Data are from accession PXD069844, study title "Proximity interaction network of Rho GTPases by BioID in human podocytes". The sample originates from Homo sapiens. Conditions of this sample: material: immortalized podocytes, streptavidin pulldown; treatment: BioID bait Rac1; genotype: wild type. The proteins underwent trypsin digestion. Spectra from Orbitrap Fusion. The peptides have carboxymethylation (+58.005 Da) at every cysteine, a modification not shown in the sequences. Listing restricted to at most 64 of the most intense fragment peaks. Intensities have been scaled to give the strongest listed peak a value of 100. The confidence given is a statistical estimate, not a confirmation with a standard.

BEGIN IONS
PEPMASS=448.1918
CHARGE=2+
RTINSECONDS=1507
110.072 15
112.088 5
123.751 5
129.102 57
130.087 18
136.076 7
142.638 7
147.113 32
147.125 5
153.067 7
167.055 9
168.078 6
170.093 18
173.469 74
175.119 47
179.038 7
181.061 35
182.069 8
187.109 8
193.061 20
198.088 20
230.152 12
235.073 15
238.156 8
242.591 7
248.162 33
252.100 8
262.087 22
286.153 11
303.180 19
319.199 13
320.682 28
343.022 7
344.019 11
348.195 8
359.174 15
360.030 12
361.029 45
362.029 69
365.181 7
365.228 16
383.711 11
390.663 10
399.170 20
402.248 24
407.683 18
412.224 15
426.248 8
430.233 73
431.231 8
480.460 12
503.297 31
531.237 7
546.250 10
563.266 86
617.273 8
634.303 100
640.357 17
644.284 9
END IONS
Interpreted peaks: y(1)+ +R = 175.119, y(2)+ +Q = 303.180, y(3)+ +V = 402.248, y(4)+ +C = 563.266, y(5)+ +A = 634.303, b(2)+ +NM(ox) = 262.087, y(2)-NH3+ = 286.153, y(5)-NH3+ = 617.273, b(2)-CH4SO+ = 198.088, R-NH3 immonium = 112.088
Match: NM(ox)ACVQR
Confidence in the match: 99%
Also possible: none found
PTMs: oxidation on M2; Elemental formula: C33H58N12O13S2; Error: +0.3 ppm; Cleavages seen: 5 of 6; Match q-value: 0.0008; Taxon: Homo sapiens; Neutral mass: 894.369 Da; Order taken from the database: N1-M2